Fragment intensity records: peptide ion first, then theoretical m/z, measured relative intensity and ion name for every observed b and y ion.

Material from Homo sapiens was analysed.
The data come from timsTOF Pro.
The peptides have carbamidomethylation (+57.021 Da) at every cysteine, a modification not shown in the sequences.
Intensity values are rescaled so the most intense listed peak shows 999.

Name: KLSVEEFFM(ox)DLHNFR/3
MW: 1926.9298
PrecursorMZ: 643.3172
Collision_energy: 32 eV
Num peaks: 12
557.329 999 b5
573.289 603 y4
686.372 720 b6
686.373 747 y5
801.400 774 y6
833.440 648 b7
843.883 765 y13^2+
900.425 450 y14^2+
948.436 729 y7
980.509 963 b8
1242.571 900 y9
1500.658 621 y11

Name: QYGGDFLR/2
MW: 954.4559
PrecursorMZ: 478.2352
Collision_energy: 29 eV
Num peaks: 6
288.203 268 y2
435.271 223 y3
550.298 97 y4
607.320 384 y5
664.341 999 y6
827.405 174 y7

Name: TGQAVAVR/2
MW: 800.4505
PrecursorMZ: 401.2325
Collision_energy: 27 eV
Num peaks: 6
287.135 304 b3
345.224 999 y3
444.293 421 y4
515.330 328 y5
643.389 548 y6
700.410 504 y7

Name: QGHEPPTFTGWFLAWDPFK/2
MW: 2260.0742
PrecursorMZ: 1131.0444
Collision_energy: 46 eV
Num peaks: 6
452.189 729 b4
506.261 929 y4
692.340 999 y5
763.377 889 y6
1023.530 629 y8
1238.559 420 b11